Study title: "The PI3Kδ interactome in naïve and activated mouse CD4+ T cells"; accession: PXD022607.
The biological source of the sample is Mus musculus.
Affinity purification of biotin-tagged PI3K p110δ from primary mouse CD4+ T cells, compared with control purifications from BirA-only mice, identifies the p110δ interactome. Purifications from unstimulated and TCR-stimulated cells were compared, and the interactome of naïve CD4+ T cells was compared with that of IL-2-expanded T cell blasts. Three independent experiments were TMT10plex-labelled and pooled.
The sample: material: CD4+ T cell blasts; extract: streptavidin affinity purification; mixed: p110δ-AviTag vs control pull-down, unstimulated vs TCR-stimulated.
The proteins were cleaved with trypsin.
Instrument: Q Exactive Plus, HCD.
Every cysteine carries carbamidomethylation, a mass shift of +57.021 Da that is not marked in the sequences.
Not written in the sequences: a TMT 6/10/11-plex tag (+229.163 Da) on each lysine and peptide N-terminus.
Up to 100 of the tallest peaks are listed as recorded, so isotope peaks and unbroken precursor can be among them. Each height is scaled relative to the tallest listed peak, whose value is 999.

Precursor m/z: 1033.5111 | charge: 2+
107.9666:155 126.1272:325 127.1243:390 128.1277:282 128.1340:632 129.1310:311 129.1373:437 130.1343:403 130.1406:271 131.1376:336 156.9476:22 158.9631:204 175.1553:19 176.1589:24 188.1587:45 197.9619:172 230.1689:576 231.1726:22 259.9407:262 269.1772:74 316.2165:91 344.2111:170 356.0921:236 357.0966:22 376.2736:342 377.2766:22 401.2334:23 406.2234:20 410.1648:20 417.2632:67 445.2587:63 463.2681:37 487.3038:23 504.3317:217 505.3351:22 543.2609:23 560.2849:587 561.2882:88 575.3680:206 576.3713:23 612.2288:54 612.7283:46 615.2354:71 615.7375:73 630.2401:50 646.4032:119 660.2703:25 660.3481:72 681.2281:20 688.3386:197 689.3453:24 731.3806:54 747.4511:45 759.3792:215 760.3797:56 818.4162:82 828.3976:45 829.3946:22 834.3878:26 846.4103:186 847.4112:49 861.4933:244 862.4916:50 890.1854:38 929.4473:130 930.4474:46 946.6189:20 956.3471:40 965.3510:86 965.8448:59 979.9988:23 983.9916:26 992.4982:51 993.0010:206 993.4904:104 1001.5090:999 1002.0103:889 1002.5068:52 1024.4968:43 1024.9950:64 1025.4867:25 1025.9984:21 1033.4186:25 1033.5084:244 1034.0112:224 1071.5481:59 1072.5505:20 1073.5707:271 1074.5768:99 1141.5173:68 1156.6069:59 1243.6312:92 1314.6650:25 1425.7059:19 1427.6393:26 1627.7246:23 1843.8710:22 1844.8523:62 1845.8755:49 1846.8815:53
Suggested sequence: NTDQASM(+15.99)PDNTAAQK (prob. 0.99)
Mods: oxidation on M7
Precursor error: -3.6 ppm
Intensity explained: 78%
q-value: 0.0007
Neutral mass: 2065.008 Da
Ion assignments: 1001.5090 is parent-CH4SO^2, 1002.0103 is parent-CH4SO^2 13C, 128.1340 is reporter, 560.2849 is b3, 230.1689 is tag ion, 129.1373 is reporter, 130.1343 is reporter, 127.1243 is reporter, 376.2736 is y1, 131.1376 is reporter, 126.1272 is reporter, 129.1310 is reporter, 128.1277 is reporter, 130.1406 is reporter, 1073.5707 is y8, 861.4933 is y6, 1033.5084 is parent^2, 1034.0112 is parent^2 13C, 504.3317 is y2, 759.3792 is b5, 575.3680 is y3, 688.3386 is b4, 846.4103 is b6, 344.2111 is b1, 929.4473 is b7-CH4SO, 646.4032 is y4, 1074.5768 is y8 13C, 316.2165 is a1, 561.2882 is b3 13C, 818.4162 is a6, 660.3481 is a4, 417.2632 is a2, 1024.9950 is parent-NH3^2, 445.2587 is b2, 1156.6069 is y9-CH4SO, 760.3797 is b5 13C, 731.3806 is a5, 1002.5068 is parent-CH4SO^2 13C2, 862.4916 is y6 13C, 847.4112 is b6 13C, 930.4474 is b7-CH4SO 13C, 747.4511 is y5, 828.3976 is b6-H2O, 1024.4968 is parent-H2O^2, 689.3453 is b4 13C, 543.2609 is b3-NH3, 576.3713 is y3 13C, 487.3038 is y2-NH3, 377.2766 is y1 13C, 829.3946 is b6-H2O 13C, 231.1726 is tag ion 13C, 505.3351 is y2 13C